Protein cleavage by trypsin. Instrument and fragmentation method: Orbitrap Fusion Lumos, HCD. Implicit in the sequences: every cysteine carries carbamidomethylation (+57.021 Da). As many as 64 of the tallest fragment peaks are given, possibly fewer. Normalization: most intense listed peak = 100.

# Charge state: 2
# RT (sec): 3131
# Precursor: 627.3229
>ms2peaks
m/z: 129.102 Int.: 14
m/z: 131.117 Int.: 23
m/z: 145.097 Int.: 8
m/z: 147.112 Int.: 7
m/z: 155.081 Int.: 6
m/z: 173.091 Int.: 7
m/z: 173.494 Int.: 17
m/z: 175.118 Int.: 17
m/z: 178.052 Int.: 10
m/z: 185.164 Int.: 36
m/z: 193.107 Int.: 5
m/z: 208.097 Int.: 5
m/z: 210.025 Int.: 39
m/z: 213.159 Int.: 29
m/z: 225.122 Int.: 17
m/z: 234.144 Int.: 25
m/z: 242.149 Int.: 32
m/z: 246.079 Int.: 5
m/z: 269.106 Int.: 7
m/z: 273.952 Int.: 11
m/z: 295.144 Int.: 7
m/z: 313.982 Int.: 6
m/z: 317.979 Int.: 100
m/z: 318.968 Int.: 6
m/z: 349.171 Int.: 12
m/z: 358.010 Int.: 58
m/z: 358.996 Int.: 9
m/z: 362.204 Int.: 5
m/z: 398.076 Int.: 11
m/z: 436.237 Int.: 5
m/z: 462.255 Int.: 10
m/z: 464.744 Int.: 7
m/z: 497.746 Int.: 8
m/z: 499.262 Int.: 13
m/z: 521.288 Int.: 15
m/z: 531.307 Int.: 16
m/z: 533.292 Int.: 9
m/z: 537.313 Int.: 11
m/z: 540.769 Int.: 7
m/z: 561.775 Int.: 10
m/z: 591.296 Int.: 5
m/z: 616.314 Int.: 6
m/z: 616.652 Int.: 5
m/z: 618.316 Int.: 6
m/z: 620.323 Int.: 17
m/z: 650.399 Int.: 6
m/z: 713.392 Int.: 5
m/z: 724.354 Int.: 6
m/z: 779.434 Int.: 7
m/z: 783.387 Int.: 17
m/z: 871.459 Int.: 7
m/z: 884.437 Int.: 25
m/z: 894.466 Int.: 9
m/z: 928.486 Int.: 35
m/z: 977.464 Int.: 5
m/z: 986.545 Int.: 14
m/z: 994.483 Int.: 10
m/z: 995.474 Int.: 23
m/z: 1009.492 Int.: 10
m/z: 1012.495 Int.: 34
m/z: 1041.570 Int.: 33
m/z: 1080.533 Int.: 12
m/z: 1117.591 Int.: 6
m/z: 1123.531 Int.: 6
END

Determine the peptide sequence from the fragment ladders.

A neutral mass of 1252.631 Da follows from the precursor at m/z 627.3229 with charge 2+.

Starting from water plus a proton (19.018), the y series reads from the C-terminus:
y1 147.112: +128.094 = K
y2 234.144: +87.032 = S
y3 349.171: +115.027 = maybe D
y4 462.255: +113.084 = L/I
y5 533.292: +71.037 = A
y6 620.323: +87.031 = S
y7 783.387: +163.064 = Y
y8 884.437: +101.050 = T
y9 1012.495: +128.058 = Q
What remains between the final y ion and the whole peptide (MH+)? 241.14 = possibly L/I + Q

Together the steps give [gap 241.14]QTYSAL[gap 115.027]SK, with each open stretch written as its mass. L is written for L/I.

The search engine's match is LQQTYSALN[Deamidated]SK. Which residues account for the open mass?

The gap of 241.14 is LQ, calculated 241.143.
The gap of 115.027 is N[Deamidated], calculated 115.027.
Peptide mass: 1252.630 Da (calculated).

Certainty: firm, 99%
Ions assigned: 147.112 [y1] | 234.144 [y2] | 349.171 [y3] | 462.255 [y4] | 533.292 [y5] | 620.323 [y6] | 783.387 [y7] | 884.437 [y8] | 1012.495 [y9] | 242.149 [b2] | 129.102 [y1-H2O] | 994.483 [y9-H2O] | 995.474 [y9-NH3] | 497.746 [y9-H2O^2+] | 1123.531 [y10-NH3] | 561.775 [y10-H2O^2+] | 225.122 [b2-NH3] | 618.316 [parent-H2O^2+]